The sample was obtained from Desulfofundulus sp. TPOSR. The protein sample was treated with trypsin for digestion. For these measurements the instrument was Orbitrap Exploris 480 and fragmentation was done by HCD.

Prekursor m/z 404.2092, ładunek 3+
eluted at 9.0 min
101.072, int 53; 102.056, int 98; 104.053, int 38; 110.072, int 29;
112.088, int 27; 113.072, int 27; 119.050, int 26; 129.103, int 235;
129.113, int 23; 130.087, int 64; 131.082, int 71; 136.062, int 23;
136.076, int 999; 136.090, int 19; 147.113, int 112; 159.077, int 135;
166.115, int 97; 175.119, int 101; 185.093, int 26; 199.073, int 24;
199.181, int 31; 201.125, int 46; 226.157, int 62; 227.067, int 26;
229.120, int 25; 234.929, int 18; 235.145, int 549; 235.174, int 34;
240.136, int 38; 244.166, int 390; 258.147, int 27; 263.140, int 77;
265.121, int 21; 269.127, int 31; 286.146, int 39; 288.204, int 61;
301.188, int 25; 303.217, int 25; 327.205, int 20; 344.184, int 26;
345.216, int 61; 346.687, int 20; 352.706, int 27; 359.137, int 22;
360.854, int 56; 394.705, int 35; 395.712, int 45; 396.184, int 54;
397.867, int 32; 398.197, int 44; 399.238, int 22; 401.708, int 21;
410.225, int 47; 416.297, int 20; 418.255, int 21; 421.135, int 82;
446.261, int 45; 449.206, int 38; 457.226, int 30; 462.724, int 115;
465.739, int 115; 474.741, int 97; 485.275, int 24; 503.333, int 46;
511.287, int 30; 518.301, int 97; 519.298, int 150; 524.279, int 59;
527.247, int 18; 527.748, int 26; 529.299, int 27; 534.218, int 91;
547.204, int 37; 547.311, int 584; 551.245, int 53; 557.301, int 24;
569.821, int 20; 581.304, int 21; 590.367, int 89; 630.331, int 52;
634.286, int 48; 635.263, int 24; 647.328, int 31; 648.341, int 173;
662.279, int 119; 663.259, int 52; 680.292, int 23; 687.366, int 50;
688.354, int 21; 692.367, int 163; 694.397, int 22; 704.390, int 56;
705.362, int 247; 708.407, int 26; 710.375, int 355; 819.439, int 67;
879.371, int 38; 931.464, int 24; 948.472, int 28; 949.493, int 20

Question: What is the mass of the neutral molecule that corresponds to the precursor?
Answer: The m/z less the proton mass (1.00728), all multiplied by 3, is 1209.606 Da.

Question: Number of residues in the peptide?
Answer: Length: 10 residues.

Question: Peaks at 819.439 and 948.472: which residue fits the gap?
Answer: The distance between the peaks is 129.033, which fits the residue mass of glutamate (E), 129.043.

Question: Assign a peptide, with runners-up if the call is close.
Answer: YVEDNSSIRK
P(correct): 99%
Also possible: nothing close

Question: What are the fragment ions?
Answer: 147.113: y(1) +K; 303.217: y(2) +R; 416.297: y(3) +I; 503.333: y(4) +S; 590.367: y(5) +S; 352.706: y(6) 2+ +N; 819.439: y(7) +D; 410.225: y(7) 2+; 948.472: y(8) +E; 474.741: y(8) 2+; 524.279: y(9) 2+ +V; 263.140: b(2) +YV; 129.103: y(1)-H2O; 130.087: y(1)-NH3; 687.366: y(6)-NH3; 401.708: y(7)-NH3 2+; 931.464: y(8)-NH3; 465.739: y(8)-H2O 2+; 235.145: a(2); 398.197: p-H2O 3+; 102.056: imm. E; 112.088: imm. R-NH3; 129.113: imm. R; 136.076: imm. Y